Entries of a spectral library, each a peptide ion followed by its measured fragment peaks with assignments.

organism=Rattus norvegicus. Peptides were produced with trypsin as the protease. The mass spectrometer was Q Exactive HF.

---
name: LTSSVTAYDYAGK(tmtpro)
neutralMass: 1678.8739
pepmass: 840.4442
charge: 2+
peaks:
- {peak_mz: 120.081, i: 0.185}
- {peak_mz: 136.076, i: 0.067, assignment: "immonium Y"}
- {peak_mz: 171.076, i: 0.064}
- {peak_mz: 187.144, i: 0.071, assignment: "a2"}
- {peak_mz: 197.128, i: 0.060, assignment: "b2-H2O"}
- {peak_mz: 215.139, i: 0.161, assignment: "b2"}
- {peak_mz: 230.170, i: 0.092}
- {peak_mz: 256.129, i: 0.096}
- {peak_mz: 258.108, i: 0.082}
- {peak_mz: 284.160, i: 0.095, assignment: "b3-H2O"}
- {peak_mz: 305.214, i: 0.100, assignment: "intact tag"}
- {peak_mz: 323.225, i: 0.107}
- {peak_mz: 341.182, i: 0.059}
- {peak_mz: 353.183, i: 0.143}
- {peak_mz: 357.178, i: 0.165}
- {peak_mz: 371.193, i: 0.178, assignment: "b4-H2O"}
- {peak_mz: 375.187, i: 0.068, assignment: "internal TSSV"}
- {peak_mz: 451.320, i: 0.297, assignment: "y1"}
- {peak_mz: 452.251, i: 0.080}
- {peak_mz: 460.276, i: 0.067}
- {peak_mz: 470.261, i: 0.086, assignment: "b5-H2O"}
- {peak_mz: 508.341, i: 1.000, assignment: "y2"}
- {peak_mz: 579.379, i: 0.618, assignment: "y3"}
- {peak_mz: 609.389, i: 0.208}
- {peak_mz: 642.346, i: 0.061, assignment: "b7-H2O"}
- {peak_mz: 677.323, i: 0.064}
- {peak_mz: 696.329, i: 0.250}
- {peak_mz: 724.417, i: 0.178}
- {peak_mz: 742.442, i: 0.690, assignment: "y4"}
- {peak_mz: 795.397, i: 0.300}
- {peak_mz: 826.467, i: 0.073}
- {peak_mz: 857.469, i: 0.817, assignment: "y5"}
- {peak_mz: 924.440, i: 0.105}
- {peak_mz: 925.441, i: 0.369}
- {peak_mz: 1020.532, i: 0.886, assignment: "y6"}
- {peak_mz: 1072.508, i: 0.165}
- {peak_mz: 1091.570, i: 0.483, assignment: "y7"}
- {peak_mz: 1159.544, i: 0.093}
- {peak_mz: 1192.617, i: 0.690, assignment: "y8"}
- {peak_mz: 2362.326, i: 0.092}
Reliability: very high